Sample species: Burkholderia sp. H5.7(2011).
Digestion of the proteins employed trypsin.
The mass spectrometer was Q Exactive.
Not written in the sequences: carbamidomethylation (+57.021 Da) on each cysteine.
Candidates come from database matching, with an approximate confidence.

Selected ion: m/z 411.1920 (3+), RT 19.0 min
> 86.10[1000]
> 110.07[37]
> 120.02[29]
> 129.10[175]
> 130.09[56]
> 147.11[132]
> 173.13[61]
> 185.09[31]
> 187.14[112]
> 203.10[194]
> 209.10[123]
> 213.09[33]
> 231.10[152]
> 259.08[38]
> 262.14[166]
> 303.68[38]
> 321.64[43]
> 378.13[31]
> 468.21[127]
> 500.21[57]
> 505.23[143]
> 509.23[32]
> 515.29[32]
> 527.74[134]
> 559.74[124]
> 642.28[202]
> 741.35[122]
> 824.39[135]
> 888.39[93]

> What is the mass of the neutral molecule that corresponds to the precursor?
From (m/z − 1.00728) × 3 we get 1230.554 Da.

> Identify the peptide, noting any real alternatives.
ITEM[Oxidation]VHNEDK
Chance of being right: 0.99
Close rivals: nothing close

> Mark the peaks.
147.11 = y1; 262.14 = y2; 505.23 = y4; 642.28 = y5; 321.64 = y5++; 741.35 = y6; 888.39 = y7; 509.23 = y8++; 559.74 = y9++; 129.10 = y1-H2O; 130.09 = y1-NH3; 824.39 = y7-CH4SO; 500.21 = y8-H2O++; 527.74 = y9-CH4SO++; 187.14 = a2; 203.10 = internal TE-CO; 213.09 = internal TE-H2O; 231.10 = internal TE; 378.13 = internal TEM[Oxidation]; 86.10 = immonium L/I; 110.07 = immonium H

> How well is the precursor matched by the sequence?
Referenced to the computed m/z of 411.1923, the error is -0.7 ppm.

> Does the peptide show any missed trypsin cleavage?
Missed sites: 0.

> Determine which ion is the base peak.
m/z 86.10 is assigned as immonium L/I, that is, the immonium ion of leucine or isoleucine.